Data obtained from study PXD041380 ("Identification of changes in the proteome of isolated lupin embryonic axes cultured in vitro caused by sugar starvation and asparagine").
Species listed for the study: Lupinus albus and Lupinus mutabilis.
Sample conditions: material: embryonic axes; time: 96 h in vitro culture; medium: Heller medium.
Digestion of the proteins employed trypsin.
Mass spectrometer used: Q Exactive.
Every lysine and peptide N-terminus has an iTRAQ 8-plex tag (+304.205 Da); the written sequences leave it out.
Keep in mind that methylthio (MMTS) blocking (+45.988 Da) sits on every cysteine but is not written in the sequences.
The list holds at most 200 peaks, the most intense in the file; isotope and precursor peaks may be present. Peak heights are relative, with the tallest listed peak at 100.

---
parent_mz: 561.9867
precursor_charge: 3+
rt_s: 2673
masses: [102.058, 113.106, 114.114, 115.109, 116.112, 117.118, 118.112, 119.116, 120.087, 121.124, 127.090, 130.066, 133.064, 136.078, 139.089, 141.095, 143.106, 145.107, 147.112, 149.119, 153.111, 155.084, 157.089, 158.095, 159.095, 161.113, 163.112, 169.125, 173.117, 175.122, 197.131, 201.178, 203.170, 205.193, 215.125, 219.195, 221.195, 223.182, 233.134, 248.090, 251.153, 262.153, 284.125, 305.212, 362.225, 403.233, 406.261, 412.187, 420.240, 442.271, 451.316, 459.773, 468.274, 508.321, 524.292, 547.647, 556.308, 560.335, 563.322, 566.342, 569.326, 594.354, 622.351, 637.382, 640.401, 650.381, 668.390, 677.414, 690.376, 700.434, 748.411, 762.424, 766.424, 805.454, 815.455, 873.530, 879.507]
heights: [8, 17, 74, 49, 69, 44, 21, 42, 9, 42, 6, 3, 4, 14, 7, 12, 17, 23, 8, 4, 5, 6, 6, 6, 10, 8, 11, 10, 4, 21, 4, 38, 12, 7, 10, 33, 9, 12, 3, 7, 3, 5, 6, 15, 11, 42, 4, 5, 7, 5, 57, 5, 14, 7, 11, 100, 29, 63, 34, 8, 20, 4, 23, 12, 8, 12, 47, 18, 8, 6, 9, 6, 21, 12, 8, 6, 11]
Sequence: YTVHIEADK [99%]
Molecular formula: C62[13C]14H122N18[15N]2O22 | Intensity explained: 49% | Backbone bonds with an ion: 8 of 8
Peak labels:
ion	m/z
y1	451.316
y2	566.342
y3	637.382
y4	766.424
y5	879.507
b1	468.274
b2	569.326
b3	668.390
b4	805.454
b4++	403.233
b5++	459.773
b6++	524.292
y4-H2O	748.411
b3-H2O	650.381
a3	640.401
p-NH3+++	556.308
imm(Y)	136.078
tag ion	305.212
tag reporter	113.106
tag reporter	114.114
tag reporter	115.109
tag reporter	116.112
tag reporter	117.118
tag reporter	118.112
tag reporter	119.116